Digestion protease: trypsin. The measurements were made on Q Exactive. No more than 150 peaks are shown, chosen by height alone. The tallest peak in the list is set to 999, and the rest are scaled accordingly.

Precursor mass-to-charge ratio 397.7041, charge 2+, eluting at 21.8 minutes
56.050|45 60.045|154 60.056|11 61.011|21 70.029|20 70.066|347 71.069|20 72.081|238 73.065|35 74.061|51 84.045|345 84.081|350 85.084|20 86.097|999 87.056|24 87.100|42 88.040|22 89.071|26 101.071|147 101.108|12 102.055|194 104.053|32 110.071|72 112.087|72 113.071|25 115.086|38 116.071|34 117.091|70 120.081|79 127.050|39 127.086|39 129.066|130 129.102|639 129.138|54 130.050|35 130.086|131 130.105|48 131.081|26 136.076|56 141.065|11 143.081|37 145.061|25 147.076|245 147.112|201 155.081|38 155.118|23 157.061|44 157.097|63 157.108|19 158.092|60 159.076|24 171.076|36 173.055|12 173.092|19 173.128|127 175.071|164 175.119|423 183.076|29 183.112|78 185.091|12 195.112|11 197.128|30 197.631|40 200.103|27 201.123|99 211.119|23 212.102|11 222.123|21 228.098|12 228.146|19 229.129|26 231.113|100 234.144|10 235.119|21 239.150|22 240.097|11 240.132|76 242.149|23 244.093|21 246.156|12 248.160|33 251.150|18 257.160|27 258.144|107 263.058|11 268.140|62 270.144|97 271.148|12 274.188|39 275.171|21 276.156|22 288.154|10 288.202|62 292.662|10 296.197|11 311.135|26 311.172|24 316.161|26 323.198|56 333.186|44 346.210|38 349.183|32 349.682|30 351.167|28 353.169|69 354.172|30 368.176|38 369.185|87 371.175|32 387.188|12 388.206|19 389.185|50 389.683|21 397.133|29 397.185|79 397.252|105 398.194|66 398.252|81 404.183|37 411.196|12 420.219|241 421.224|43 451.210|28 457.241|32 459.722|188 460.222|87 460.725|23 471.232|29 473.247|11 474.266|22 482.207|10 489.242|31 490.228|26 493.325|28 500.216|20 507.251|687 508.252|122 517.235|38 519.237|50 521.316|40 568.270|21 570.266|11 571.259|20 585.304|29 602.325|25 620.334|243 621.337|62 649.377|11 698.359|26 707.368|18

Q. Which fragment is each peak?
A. 60.045 (a1), 86.097 (imm. L/I), 87.100 (imm. L/I+i), 112.087 (imm. R-NH3), 147.076 (a2), 157.061 (b2-H2O), 157.108 (y1-H2O), 158.092 (y1-NH3), 175.071 (b2), 175.119 (y1), 228.146 (y2-H2O), 229.129 (y2-NH3), 246.156 (y2), 270.144 (b3-H2O), 271.148 (b3-H2O+i), 288.154 (b3), 316.161 (y3-NH3), 333.186 (y3), 389.185 (parent-NH3^2), 420.219 (y4), 421.224 (y4+i), 489.242 (y5-H2O), 490.228 (y5-NH3), 507.251 (y5), 508.252 (y5+i), 602.325 (y6-H2O), 620.334 (y6), 621.337 (y6+i), 707.368 (y7)

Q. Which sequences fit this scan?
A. SSLSSSAR - 99%

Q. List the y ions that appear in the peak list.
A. y1, y2, y3, y4, y5, y6 and y7.

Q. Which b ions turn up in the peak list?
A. b2 and b3.

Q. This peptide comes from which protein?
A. Microtubule-associated protein (MAP2, F6Y384, Macaca mulatta), residues 1567 to 1574 (other genes whose proteins hold it: 1).